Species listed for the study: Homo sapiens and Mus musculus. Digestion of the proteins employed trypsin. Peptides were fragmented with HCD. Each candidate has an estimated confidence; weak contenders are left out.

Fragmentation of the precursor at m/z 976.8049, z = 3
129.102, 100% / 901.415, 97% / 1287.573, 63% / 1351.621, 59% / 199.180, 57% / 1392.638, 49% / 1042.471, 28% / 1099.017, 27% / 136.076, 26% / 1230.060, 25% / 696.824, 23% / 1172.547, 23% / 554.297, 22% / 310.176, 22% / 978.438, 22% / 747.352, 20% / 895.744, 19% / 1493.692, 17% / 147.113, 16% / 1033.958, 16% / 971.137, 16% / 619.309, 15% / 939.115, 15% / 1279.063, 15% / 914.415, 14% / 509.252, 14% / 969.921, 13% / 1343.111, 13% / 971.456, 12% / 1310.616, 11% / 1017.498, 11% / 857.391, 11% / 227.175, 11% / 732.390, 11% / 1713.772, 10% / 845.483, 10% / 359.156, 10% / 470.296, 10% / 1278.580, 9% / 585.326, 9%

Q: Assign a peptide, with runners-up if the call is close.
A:
#1 LIKDDFLQQNGYTPYDRFC(+57.02)PFYK | 99%

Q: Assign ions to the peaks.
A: {"129.102": "y1-H2O", "136.076": "immonium Y", "147.113": "y1", "199.180": "a2", "227.175": "b2", "310.176": "y2", "359.156": "int(KDD)", "470.296": "b4", "509.252": "y7^2+", "554.297": "y4", "585.326": "b5", "696.824": "y10^2+", "732.390": "b6", "747.352": "y11^2+", "845.483": "b7", "857.391": "y13^2+", "901.415": "y21^3+", "914.415": "y14^2+", "939.115": "y22^3+", "969.921": "y15-NH3^2+", "971.137": "precursor-NH3^3+", "978.438": "y15^2+", "1017.498": "y7", "1033.958": "y16-NH3^2+", "1042.471": "y16^2+", "1099.017": "y17^2+", "1172.547": "y18^2+", "1230.060": "y19^2+", "1279.063": "y20-NH3^2+", "1287.573": "y20^2+", "1343.111": "y21-NH3^2+", "1351.621": "y21^2+", "1392.638": "y10", "1493.692": "y11", "1713.772": "y13"}